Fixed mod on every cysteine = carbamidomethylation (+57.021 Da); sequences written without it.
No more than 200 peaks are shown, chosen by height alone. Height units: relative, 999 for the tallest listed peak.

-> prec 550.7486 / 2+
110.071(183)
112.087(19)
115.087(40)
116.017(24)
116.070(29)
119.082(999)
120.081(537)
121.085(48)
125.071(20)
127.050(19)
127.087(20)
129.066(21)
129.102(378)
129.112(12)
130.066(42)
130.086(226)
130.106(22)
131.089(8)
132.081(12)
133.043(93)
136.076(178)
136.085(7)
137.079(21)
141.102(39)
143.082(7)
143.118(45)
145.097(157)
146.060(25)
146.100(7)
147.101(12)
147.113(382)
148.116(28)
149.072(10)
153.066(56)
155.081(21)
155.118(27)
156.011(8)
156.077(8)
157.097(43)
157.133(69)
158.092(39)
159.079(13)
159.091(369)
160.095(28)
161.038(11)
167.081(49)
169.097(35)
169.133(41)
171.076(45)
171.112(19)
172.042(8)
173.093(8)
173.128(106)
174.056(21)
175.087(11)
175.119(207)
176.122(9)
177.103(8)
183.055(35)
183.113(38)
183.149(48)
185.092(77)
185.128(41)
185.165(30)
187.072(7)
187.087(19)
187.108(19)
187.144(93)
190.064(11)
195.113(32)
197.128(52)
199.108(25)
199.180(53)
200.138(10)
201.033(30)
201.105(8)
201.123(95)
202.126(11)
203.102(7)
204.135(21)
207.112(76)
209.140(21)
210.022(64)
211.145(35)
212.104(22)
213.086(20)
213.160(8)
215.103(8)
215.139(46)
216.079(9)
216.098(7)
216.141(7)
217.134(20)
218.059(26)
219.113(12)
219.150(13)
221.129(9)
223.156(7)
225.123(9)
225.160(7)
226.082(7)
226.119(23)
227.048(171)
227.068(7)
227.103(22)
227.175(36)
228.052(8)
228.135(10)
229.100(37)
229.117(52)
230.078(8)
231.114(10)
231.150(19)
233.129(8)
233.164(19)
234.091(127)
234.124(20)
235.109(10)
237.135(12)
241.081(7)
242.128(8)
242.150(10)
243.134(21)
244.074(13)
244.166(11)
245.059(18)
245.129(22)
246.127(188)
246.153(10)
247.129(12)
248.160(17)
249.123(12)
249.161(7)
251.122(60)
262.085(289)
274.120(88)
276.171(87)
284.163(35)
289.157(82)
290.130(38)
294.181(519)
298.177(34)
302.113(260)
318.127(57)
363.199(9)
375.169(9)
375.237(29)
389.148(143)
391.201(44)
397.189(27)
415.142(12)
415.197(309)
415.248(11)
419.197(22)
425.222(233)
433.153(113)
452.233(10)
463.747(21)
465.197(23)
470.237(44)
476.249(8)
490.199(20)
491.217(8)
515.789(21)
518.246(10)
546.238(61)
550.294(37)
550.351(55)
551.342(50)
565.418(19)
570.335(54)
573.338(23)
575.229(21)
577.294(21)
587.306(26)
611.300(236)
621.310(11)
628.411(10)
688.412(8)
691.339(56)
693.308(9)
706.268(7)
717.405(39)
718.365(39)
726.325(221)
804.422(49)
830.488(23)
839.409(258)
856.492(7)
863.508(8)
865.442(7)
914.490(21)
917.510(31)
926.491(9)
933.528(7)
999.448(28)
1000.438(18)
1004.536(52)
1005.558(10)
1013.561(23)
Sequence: TCLDWMFK (firm)
Mods: only the fixed ones
Monoisotopic mass: 1099.4831 Da
Share of listed intensity explained: 43%
Backbone bonds with an ion: 7 of 7
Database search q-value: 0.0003
Ion assignments: immonium F 120.081 | y2 294.181 | y1 147.113 | y1-18 129.102 | immonium W 159.091 | internal LDW 415.197 | b2 262.085 | y6 839.409 | y4 611.300 | y3 425.222 | y1-17 130.086 | y5 726.325 | internal CLD 389.148 | a2 234.091 | internal DWM 433.153 | immonium C(cam) 133.043 | y2-18 276.171 | internal LDWM 546.238 | immonium F 13C 121.085 | y1 13C 148.116 | y7 999.448 | immonium W 13C 160.095 | internal WMF 465.197 | internal CLDW 575.229 | b4 490.199 | b2-18 244.074 | b3 375.169 | y1-17 13C 131.089 | y7-18^2 491.217

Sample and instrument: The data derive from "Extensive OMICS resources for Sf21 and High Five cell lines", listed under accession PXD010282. Organisms in this study: Spodoptera frugiperda and Trichoplusia ni. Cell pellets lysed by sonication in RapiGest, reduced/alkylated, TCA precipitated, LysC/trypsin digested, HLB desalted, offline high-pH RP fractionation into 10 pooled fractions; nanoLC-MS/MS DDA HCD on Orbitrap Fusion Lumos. The sample: strain: Sf21; material: cells; extract: tryptic peptides, high pH reversed-phase prefractionated; method: MaxQuant Andromeda peak list, HCD FTMS. Peptides were generated by digestion with trypsin. The software merged each recognised isotope cluster into one peak at charge 1.